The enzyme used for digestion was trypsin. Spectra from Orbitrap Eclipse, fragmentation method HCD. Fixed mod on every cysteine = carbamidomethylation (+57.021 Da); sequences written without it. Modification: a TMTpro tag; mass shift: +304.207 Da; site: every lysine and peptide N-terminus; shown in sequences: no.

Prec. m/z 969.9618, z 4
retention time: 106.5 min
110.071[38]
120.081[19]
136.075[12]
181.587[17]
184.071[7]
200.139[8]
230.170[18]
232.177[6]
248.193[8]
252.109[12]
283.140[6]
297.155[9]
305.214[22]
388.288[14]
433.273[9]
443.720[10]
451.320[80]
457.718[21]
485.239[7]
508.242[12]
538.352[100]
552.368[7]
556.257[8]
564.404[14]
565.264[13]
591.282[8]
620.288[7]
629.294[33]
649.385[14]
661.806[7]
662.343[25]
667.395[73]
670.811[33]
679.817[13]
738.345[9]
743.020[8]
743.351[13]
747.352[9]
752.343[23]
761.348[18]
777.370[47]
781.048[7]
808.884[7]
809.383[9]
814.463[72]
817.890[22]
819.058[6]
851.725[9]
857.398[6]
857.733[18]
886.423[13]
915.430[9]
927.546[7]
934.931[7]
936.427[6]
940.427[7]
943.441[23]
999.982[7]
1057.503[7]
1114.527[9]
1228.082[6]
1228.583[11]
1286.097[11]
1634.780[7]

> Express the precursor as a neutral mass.
3875.818 Da, which is the difference m/z − 1.00728 multiplied by 4.

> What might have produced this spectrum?
1. QNDDHTNQTYIHNINNLDDVS[Phospho]NLFESK - high

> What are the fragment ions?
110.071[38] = Imm-H
120.081[19] = Imm-F
136.075[12] = Imm-Y
181.587[17] = ?
184.071[7] = ?
200.139[8] = ?
230.170[18] = ?
232.177[6] = ?
248.193[8] = ?
252.109[12] = int(HN)
283.140[6] = ?
297.155[9] = ?
305.214[22] = intact tag
388.288[14] = ?
433.273[9] = b_1
443.720[10] = ?
451.320[80] = y_1
457.718[21] = b_5 2+
485.239[7] = ?
508.242[12] = b_6 2+
538.352[100] = y_2
552.368[7] = ?
556.257[8] = b_7-H2O 2+
564.404[14] = ?
565.264[13] = b_7 2+
591.282[8] = b_12 3+
620.288[7] = b_8-H2O 2+
629.294[33] = b_8 2+
649.385[14] = y_3-H2O
661.806[7] = ?
662.343[25] = b_3
667.395[73] = y_3
670.811[33] = b_9-H2O 2+
679.817[13] = b_9 2+
738.345[9] = ?
743.020[8] = b_16 3+
743.351[13] = b_16 3+ 13C
747.352[9] = ?
752.343[23] = b_10-H2O 2+
761.348[18] = b_10 2+
777.370[47] = b_4
781.048[7] = ?
808.884[7] = b_11-H2O 2+
809.383[9] = b_11-NH3 2+
814.463[72] = y_4
817.890[22] = b_11 2+
819.058[6] = b_18 3+
851.725[9] = ?
857.398[6] = b_19 3+
857.733[18] = b_19 3+ 13C
886.423[13] = b_12 2+
915.430[9] = ?
927.546[7] = y_5
934.931[7] = b_13-NH3 2+
936.427[6] = ?
940.427[7] = ?
943.441[23] = b_13 2+
999.982[7] = b_14 2+
1057.503[7] = ?
1114.527[9] = ?
1228.082[6] = b_18 2+
1228.583[11] = b_18 2+ 13C
1286.097[11] = ?
1634.780[7] = b_11